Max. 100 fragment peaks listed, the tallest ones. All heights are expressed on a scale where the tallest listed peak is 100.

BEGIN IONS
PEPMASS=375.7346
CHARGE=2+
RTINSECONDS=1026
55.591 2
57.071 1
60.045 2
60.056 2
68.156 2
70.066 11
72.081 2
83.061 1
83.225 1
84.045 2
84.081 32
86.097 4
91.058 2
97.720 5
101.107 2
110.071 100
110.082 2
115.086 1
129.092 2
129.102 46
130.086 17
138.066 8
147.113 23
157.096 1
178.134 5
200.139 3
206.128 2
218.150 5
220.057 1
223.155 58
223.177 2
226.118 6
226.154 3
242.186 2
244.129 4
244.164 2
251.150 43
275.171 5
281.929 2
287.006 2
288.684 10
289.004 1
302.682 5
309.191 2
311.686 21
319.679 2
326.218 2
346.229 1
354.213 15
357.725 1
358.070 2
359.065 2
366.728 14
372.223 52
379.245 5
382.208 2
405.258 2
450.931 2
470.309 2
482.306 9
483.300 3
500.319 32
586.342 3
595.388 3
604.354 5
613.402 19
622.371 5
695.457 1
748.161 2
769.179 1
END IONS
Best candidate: HIKPGAK (confidence 99%)
Calculated monoisotopic mass: 749.4548 Da | Explained intensity: 80% | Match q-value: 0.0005 | Residues whose order the peaks leave open: none
Fragment ions: P immonium = 70.066, K-NH3 immonium = 84.081, L/I immonium = 86.097, K immonium = 101.107, H immonium = 110.071, y1-H2O = 129.102, y1-NH3 = 130.086, y1 = 147.113, y2-H2O = 200.139, y2 = 218.150, a2 = 223.155, PGA internal = 226.118, KP internal = 226.154, IK internal = 242.186, b2 = 251.150, y3 = 275.171, b6++ = 302.682, y4-H2O = 354.213, prec-H2O++ = 366.728, y4 = 372.223, b3 = 379.245, y5 = 500.319, b6-H2O = 586.342, b6 = 604.354, y6 = 613.402

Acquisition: This one is from Homo sapiens. Sample conditions: material: healthy skin; clinical group: healthy volunteer. Enzymatic digestion was performed using trypsin. The fragmentation method was HCD, and the measurements were made on Q Exactive.